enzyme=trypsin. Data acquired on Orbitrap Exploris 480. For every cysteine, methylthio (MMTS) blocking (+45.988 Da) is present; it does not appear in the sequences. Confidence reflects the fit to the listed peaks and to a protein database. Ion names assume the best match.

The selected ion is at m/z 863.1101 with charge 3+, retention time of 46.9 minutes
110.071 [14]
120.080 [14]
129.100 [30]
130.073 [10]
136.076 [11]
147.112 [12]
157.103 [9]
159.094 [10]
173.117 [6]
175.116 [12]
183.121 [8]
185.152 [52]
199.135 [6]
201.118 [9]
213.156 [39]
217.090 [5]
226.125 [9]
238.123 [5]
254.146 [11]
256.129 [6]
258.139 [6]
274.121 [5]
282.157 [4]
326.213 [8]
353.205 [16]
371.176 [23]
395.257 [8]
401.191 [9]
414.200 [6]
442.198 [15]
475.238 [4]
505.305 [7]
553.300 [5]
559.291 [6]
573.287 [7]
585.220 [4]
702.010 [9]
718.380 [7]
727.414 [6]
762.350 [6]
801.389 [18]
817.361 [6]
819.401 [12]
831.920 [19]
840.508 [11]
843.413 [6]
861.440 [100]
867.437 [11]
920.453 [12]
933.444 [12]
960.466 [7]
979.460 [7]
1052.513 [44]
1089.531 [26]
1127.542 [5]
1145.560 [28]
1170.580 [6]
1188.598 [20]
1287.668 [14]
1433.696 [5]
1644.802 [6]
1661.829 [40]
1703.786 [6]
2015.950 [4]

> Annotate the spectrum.
147.112: y1 +K, 553.300: y4 +KYD, 819.401: y6 +HE, 933.444: y7 +N, 1089.531: y9 +GV, 1188.598: y10 +V, 1287.668: y11 +V, 831.920: y14(2+) +PMF, 867.437: y15(2+) +A, 960.466: y17(2+) +AD, 1052.513: y19(2+) +PS, 213.156: b2 +VI, 801.389: y6-18, 1170.580: y10-18, 1644.802: y14-18, 256.129: internal SAP, 475.238: internal PMFV, 110.071: imm(H), 120.080: imm(F), 136.076: imm(Y)

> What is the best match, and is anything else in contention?
VIISAPSADAPMFVVGVNHEKYDK
Est. probability: 0.99

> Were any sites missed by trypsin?
Yes; the enzyme missed 1, after K21.

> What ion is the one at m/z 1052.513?
m/z 1052.513, ion y19(2+), the last 19 residues (PSADAPMFVVGVNHEKYDK), charge 2+.